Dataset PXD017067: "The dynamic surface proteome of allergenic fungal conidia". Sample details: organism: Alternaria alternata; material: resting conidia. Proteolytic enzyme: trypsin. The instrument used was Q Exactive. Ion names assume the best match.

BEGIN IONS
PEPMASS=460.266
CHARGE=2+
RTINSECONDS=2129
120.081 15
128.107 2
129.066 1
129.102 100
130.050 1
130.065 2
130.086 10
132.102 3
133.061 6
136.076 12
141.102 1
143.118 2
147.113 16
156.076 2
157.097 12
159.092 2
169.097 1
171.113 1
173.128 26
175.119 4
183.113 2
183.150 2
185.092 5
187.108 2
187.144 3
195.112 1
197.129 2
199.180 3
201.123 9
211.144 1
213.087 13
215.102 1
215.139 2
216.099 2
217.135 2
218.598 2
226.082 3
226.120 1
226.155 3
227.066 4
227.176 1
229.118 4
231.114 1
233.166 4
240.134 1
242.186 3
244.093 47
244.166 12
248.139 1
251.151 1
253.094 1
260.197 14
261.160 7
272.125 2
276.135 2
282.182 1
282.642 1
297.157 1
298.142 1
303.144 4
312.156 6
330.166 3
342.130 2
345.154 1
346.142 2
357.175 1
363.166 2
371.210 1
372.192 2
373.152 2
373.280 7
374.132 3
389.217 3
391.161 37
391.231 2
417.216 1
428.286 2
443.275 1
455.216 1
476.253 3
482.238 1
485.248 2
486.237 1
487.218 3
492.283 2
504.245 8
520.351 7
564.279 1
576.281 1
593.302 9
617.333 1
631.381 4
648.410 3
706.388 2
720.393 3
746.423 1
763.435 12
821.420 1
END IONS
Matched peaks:
147.113,y1+ +K
260.197,y2+ +L
373.280,y3+ +L
520.351,y4+ +F
648.410,y5+ +Q
763.435,y6+ +D
157.097,b2+ +GV
272.125,b3+ +D
130.086,y1-NH3+
242.186,y2-H2O+
631.381,y5-NH3+
129.102,a2+
389.217,internal QFL
391.161,internal DQF
504.245,internal DQFL
120.081,Imm-F
Top candidate: GVDQFLLK
Reliability: 0.99
Mods: none
Calculated monoisotopic mass: 918.5175 Da
Matched intensity: 47%
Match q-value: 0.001
Termini: one end was not made by the enzyme
Residues the ladder does not order: G1-V2